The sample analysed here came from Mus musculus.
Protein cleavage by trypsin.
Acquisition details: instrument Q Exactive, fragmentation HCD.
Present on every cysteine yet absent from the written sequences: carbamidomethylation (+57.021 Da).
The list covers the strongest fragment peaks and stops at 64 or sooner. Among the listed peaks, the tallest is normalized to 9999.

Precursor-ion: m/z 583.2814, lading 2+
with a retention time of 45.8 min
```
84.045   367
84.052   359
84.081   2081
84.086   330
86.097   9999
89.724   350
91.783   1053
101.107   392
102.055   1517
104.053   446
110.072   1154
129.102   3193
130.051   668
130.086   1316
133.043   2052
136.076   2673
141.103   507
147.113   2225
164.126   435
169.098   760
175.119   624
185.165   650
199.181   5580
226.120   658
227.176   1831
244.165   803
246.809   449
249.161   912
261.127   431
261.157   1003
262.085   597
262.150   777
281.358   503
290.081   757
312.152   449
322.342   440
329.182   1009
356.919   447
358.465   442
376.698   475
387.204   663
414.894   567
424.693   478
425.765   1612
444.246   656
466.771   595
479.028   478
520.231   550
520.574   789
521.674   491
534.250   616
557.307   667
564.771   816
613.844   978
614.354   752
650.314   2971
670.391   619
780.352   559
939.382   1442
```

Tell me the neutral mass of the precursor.
In daltons, 1164.548, from (m/z − 1.00728) × 2.

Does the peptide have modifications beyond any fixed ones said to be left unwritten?
Modifications to report: none.

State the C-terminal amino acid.
Lysine, symbol K.

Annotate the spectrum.
y1 at 147.11, y2 at 261.16, y5 at 650.31, y7 at 939.38, b2 at 227.18, b3 at 387.20, y1-H2O at 129.10, y1-NH3 at 130.09, a2 at 199.18, internal CE-CO at 262.09, internal CE at 290.08, imm. E-H2O at 84.05, imm. K-NH3 at 84.08, imm. L/I at 86.10, imm. K at 101.11, imm. E at 102.06, imm. C(cam) at 133.04, imm. Y at 136.08

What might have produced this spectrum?
LLCEPYENK (98%)

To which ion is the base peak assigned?
The peak at m/z 86.097 is imm. L/I: the immonium ion of leucine or isoleucine.